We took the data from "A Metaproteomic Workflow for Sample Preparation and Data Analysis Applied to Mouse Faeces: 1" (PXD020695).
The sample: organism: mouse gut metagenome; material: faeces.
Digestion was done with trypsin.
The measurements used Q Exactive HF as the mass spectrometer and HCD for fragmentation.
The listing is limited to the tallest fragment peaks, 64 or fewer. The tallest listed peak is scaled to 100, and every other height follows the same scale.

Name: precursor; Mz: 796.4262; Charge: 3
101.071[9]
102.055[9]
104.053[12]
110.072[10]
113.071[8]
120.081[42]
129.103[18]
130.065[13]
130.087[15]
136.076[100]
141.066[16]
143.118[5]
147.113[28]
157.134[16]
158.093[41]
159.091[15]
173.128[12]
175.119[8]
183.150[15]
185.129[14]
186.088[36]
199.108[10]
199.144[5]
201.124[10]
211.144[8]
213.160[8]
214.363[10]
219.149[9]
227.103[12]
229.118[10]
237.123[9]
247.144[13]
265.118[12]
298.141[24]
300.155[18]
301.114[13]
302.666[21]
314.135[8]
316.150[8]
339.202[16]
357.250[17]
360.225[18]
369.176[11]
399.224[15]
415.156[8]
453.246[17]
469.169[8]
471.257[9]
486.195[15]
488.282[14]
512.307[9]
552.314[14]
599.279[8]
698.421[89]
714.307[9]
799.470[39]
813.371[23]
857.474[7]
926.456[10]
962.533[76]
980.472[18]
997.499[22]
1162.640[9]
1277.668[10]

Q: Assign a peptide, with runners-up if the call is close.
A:
#1 NANDAIDVLAIDSIYTPIQNVK, probability 0.98

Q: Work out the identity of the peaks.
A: 136.08 immonium Y, 698.42 y(6), 962.53 y(8), 158.09 a(2), 799.47 y(7), 186.09 b(2), 147.11 y(1), 298.14 internal IDS-H2O, 813.37 b(8), 997.50 b(10), 360.23 y(3), 129.10 y(1)-H2O, 300.16 internal DAI, 980.47 b(10)-NH3, 453.25 internal PIQN, 157.13 internal AI-CO, 339.20 internal PIQ, 399.22 internal AIDV, 130.09 y(1)-NH3, 486.20 b(5), 183.15 internal PI-CO, 552.31 internal PIQNV, 185.13 internal AI, 488.28 y(4), 301.11 internal AND, 173.13 internal SI-CO, 265.12 internal YT, 926.46 b(9), 1277.67 y(11), 201.12 internal SI, 199.11 internal TP, 229.12 internal ID, 714.31 b(7), 1162.64 y(10), 101.07 immonium Q, 237.12 internal YT-CO, 471.26 y(4)-NH3, 316.15 internal IDS, 213.16 internal VL, 211.14 internal PI, 599.28 b(6), 415.16 b(4), 469.17 b(5)-NH3

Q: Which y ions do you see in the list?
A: y1, y3, y4, y6, y7, y8, y10 and y11.

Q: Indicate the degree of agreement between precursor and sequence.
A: Referenced to the computed m/z of 796.4199, the error is +7.9 ppm.

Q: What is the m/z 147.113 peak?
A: m/z 147.113 corresponds to y(1), i.e. the last residue (K), charge 1+.

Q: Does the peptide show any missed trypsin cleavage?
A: None were missed.